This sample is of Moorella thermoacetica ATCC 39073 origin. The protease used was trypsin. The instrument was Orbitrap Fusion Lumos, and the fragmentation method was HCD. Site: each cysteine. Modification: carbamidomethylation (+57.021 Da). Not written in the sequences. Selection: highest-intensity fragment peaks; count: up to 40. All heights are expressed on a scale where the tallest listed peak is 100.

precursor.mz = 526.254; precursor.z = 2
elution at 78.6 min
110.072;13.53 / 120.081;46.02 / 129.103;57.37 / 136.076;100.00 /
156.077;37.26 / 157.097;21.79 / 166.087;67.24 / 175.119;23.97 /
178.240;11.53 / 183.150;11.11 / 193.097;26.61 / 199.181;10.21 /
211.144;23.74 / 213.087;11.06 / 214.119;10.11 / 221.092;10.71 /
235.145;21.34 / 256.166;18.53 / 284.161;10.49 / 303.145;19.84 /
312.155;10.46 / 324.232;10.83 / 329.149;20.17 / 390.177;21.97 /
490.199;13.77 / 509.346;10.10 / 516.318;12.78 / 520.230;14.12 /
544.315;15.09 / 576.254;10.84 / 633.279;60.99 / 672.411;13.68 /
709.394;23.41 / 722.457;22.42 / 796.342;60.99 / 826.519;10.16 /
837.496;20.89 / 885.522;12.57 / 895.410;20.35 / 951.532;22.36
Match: GVVYGWSFH
Probability correct: 99%
Competing matches: -
Modified residues: none | Chemical formula: C52H66N12O12 | Calculated mass: 1050.4923 Da | Intensity explained: 55% | Bonds covered: 7 of 8 | Neutral mass: 1050.493 Da | Peptide ends: one end was not made by the enzyme | Stretches of unproven order: G1-V2
Explained peaks:
  136.076 imm Y
  633.279 y(5)
  796.342 y(6)
  129.103 a(2)
  120.081 imm F
  156.077 y(1)
  193.097 int YG-CO
  390.177 y(3)
  157.097 b(2)
  895.410 y(7)
  303.145 y(2)
  256.166 b(3)
  110.072 imm H
  576.254 y(4)
  221.092 int YG